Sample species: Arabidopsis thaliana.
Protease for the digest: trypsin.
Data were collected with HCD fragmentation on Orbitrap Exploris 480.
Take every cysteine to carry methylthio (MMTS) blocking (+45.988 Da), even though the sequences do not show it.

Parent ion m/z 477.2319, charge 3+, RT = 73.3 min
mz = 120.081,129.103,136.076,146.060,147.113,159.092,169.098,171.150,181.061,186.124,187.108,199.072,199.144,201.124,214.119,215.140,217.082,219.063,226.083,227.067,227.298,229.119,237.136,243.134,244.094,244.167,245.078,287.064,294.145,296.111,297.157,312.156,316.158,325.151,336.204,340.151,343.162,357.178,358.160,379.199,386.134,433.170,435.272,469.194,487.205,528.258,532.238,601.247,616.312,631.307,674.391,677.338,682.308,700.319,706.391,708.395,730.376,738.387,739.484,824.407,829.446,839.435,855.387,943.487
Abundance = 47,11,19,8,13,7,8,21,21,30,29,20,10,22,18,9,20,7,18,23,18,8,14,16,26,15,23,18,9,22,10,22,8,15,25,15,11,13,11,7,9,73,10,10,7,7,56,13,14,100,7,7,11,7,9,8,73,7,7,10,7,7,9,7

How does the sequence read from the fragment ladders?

The precursor at m/z 477.2319 with charge 3+ has a neutral mass of 1428.674 Da.

y ladder from the C-terminus, baseline water + proton = 19.018:
y1 147.113: +128.095 = K
y2 296.111: +148.998 = C(+45.99)
y3 433.170: +137.059 = H
y4 532.238: +99.068 = V
y5 631.307: +99.069 = V
y6 730.376: +99.069 = V
y7 829.446: +99.070 = V
y8 943.487: +114.041 = N
Remainder from the last y ion to MH+: 486.19 = a stretch that the mass alone does not identify

b series, read from the N-terminus, starting from a proton (1.007):
b2 245.078: +244.071 = a gap that may be D + E, or M(+15.99) + P (this step gives no order)
b3 358.160: +113.082 = L/I
b4 487.205: +129.045 = E
b5 601.247: +114.042 = N
b6 700.319: +99.072 = V

The steps fix [gap 244.071]LENVVVVHCK, where a mass stands for residues that they leave open. L stands for leucine or isoleucine, which have the same mass.

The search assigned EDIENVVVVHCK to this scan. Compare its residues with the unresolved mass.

- ED: calculated 244.070, observed 244.071
Total: 1428.674 Da calculated, 1428.674 Da from the precursor.

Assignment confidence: 0.99
Peak annotations: 631.31 (y5) | 433.17 (y3) | 730.38 (y6) | 532.24 (y4) | 186.12 (int NV-CO) | 244.09 (int EN) | 336.20 (int VVH) | 245.08 (b2) | 227.07 (b2-H2O) | 296.11 (y2) | 201.12 (int DI-CO) | 171.15 (int VV-CO) | 217.08 (a2) | 214.12 (int NV) | 226.08 (int EN-H2O) | 287.06 (int HC) | 243.13 (int IE) | 340.15 (b3-H2O) | 325.15 (int ENV-H2O) | 237.14 (int VH) | 601.25 (b5) | 357.18 (y6-NH3++) | 147.11 (y1) | 343.16 (int ENV) | 358.16 (b3) | 682.31 (b6-H2O) | 129.10 (y1-H2O) | 469.19 (b4-H2O) | 435.27 (int VVVH) | 199.14 (int VV) | 386.13 (int VHC) | 215.14 (int IE-CO) | 229.12 (int DI) | 316.16 (y5++) | 829.45 (y7) | 487.21 (b4) | 700.32 (b6) | 943.49 (y8) | 528.26 (y9-NH3++)